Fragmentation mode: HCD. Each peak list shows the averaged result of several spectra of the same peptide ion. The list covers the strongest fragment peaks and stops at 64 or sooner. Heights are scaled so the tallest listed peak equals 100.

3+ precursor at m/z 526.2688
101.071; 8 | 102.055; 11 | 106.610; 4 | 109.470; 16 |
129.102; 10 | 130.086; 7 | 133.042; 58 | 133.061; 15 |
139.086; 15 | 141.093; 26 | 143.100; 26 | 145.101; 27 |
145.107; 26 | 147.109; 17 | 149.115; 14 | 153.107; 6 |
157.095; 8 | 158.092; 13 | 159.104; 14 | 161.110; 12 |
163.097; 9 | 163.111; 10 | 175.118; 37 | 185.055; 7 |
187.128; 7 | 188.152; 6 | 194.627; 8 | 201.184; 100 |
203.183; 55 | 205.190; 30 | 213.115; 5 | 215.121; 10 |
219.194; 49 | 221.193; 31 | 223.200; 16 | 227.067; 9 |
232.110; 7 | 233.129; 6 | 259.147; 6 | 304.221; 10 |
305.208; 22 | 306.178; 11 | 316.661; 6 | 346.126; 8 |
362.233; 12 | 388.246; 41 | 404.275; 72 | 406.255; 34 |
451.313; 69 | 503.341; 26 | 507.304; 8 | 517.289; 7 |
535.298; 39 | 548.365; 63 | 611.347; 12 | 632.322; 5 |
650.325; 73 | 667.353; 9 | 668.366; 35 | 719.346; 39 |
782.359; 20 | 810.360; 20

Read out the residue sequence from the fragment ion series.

The precursor has m/z 526.2688 and charge 3+, which gives a neutral mass of 1575.785 Da.

y ions, from the C-terminus, starting at water plus a proton (19.018):
y1 451.313: +432.295 = K(+304.21)
y ion 611.347: +160.034 = a gap (could be C + G, in either order)
y ion 668.366: +57.019 = G
What remains between the final y ion and the whole peptide (MH+)? 908.43 = an open gap

Start at 1.007 (a proton) and follow the b series from the N-terminus:
b1 406.255: +405.248 = T with the terminal +304.21
b2 535.298: +129.043 = E
b3 650.325: +115.027 = D
b ion 810.360: +160.035 = a gap (could be C + G, in either order)

Given the precursor mass, the b ion at 810.360 and the y ion at 668.366 break bonds that are 99.07 apart: V

The steps fix (+304.21)-TED[gap 160.035]VG[gap 160.034]K(+304.21), where a mass stands for residues that they leave open.

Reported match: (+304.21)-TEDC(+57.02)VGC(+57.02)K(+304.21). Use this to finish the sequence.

160.035: C(+57.02), 160.031 by calculation
160.034: C(+57.02), 160.031 by calculation
Total: 1575.785 Da calculated, 1575.785 Da from the precursor.

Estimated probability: 0.99
What each peak is: 650.325 = b3; 451.313 = y1; 133.042 = imm C(cam); 535.298 = b2; 668.366 = y3; 406.255 = b1; 305.208 = intact tag; 782.359 = a4; 810.360 = b4; 611.347 = y2; 102.055 = imm E; 306.178 = y2^2+; 507.304 = a2; 517.289 = b2-H2O; 632.322 = b3-H2O